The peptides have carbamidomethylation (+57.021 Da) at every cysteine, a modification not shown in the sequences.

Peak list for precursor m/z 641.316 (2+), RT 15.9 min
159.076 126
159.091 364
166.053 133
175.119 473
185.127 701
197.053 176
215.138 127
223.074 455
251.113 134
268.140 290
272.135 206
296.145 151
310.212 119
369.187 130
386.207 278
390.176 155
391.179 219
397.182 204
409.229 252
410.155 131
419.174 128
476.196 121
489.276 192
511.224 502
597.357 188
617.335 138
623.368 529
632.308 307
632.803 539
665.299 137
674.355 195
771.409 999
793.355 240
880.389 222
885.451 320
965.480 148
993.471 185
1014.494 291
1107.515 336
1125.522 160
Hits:
1. (-17.03)-QRENPGQSLNR - high, 99%
Modified residues: cyclisation to pyroglutamate on the N-terminus | Formula: C51H84N20O19 | Calculated monoisotopic mass: 1280.6222 Da | Share of listed intensity explained: 60% | Bonds covered: 9 of 10 | Species: Homo sapiens | Precursor neutral mass: 1280.617 Da
Matched peaks: 175.119 [y1], 251.113 [b2-NH3], 268.140 [b2], 272.135 [y2-NH3], 369.187 [a3], 386.207 [y7^2+], 397.182 [b3], 489.276 [y4], 511.224 [b4], 617.335 [y5], 632.308 [p-H2O^2+], 632.803 [p-NH3^2+], 665.299 [b6], 674.355 [y6], 771.409 [y7], 793.355 [b7], 880.389 [b8], 885.451 [y8], 965.480 [a9], 993.471 [b9], 1014.494 [y9], 1107.515 [b10]

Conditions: Species: Homo sapiens. Sample conditions: strain: HEK293; material: cells; extract: total proteome; method: SILAC labelling; fraction: 02. enzyme=trypsin. Fragmentation | HCD.